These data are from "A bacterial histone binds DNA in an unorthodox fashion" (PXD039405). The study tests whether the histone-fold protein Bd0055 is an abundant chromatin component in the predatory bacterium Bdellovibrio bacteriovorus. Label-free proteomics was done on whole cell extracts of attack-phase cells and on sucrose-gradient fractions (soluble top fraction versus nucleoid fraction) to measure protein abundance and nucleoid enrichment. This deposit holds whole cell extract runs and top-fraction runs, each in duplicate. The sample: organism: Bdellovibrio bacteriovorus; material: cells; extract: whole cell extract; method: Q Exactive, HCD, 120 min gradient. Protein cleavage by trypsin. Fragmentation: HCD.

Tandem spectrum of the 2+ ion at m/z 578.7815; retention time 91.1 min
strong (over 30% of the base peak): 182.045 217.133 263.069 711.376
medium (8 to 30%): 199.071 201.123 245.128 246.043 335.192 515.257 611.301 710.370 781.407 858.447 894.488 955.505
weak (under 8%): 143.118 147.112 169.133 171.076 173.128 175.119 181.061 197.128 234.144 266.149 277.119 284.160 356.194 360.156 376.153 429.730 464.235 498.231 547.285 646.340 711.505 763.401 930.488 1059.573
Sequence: DM[Oxidation]IAVFETSK
Confidence: confident, 99%
Elemental formula: C50H81N11O18S; Cleavages seen: 8 of 9; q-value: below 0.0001; Protein: Peptidyl-prolyl cis-trans isomerase (B9G79_17425, A0A1Z3NCP2); Position in protein: 43-52; Taxon: Bdellovibrio bacteriovorus; Measured neutral mass: 1155.548 Da; Order not fixed by the main ion series: D1-M2
Ions assigned: y(1) = 147.11 | b(2)-CH4SO = 199.07 | y(2) = 234.14 | b(2) = 263.07 | y(3) = 335.19 | b(3) = 376.15 | y(4) = 464.24 | y(5) = 611.30 | y(6) = 710.37 | y(7)-H2O = 763.40 | y(7) = 781.41 | y(8) = 894.49